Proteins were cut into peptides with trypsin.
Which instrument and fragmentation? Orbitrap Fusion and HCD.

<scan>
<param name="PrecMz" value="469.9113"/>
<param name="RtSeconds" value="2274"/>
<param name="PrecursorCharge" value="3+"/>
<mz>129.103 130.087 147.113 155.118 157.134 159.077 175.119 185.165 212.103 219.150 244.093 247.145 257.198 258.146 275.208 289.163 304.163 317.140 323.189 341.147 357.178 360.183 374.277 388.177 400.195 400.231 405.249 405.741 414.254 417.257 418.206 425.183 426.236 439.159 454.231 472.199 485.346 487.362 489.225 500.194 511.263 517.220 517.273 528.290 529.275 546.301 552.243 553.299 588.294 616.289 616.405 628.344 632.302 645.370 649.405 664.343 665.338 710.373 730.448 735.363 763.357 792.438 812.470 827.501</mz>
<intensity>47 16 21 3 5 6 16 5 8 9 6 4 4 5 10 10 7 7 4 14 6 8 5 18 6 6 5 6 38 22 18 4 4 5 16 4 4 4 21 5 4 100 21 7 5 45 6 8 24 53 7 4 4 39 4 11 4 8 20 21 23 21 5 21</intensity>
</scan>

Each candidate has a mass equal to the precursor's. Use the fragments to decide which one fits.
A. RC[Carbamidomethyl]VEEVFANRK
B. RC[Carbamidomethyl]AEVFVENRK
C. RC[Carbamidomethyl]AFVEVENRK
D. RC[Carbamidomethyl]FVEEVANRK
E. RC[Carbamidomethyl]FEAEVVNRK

(B)
Matched b and y ion counts: 4 for A, 11 for B, 8 for C, 4 for D and 4 for E.

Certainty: secure, 99%
Assignments: [(129.103, "y1-H2O"), (130.087, "y1-NH3"), (147.113, "y1"), (219.150, "int. VF-CO"), (244.093, "int. EN"), (247.145, "int. VF"), (317.140, "b2"), (323.189, "y5++"), (360.183, "a3"), (388.177, "b3"), (400.195, "int. ENR"), (400.231, "y3-NH3"), (417.257, "y3"), (489.225, "a4"), (500.194, "b4-NH3"), (517.220, "b4"), (528.290, "y4-H2O"), (529.275, "y4-NH3"), (546.301, "y4"), (588.294, "a5"), (616.289, "b5"), (628.344, "y5-NH3"), (645.370, "y5"), (735.363, "a6"), (763.357, "b6"), (792.438, "y6")]